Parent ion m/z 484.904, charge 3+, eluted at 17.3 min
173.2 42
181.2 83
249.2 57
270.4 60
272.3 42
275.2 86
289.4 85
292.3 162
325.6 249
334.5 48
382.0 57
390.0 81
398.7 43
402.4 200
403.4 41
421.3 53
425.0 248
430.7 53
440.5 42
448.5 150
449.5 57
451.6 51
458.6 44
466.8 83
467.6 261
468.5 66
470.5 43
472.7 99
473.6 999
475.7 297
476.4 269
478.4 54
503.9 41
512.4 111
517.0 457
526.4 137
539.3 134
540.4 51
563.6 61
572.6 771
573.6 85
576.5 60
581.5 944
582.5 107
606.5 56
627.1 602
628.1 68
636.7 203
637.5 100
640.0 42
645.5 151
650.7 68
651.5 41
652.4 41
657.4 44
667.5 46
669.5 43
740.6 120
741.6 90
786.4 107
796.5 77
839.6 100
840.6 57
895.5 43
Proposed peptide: YQEHVEQHINR 0.99
Modifications: none
Formula: C62H93N21O20
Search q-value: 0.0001
Neutral mass: 1451.690 Da
Residues the ladder does not order: none
Fragment matches: y2 +NR at 289.4, y3 +I at 402.4, y4 +H at 539.3, y5 +Q at 667.5, y5++ at 334.5, y6 +E at 796.5, y7 +V at 895.5, y7++ at 448.5, y8++ +H at 517.0, y9++ +E at 581.5, y10++ +Q at 645.5, b2 +YQ at 292.3, b3 +E at 421.3, b5 +HV at 657.4, b6 +E at 786.4, b8++ +QH at 526.4, b10++ +IN at 640.0, y6-H2O++ at 390.0, y9-H2O++ at 572.6, b2-NH3 at 275.2, y3 isotope at 403.4

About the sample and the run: The origin of the sample is Magallana gigas. Sample conditions: material: gill mitochondria; extract: phosphoprotein-enriched mitochondrial proteins. Digest: trypsin. MS/MS fragmentation: CID. Fragment tolerance: 0.5 m/z.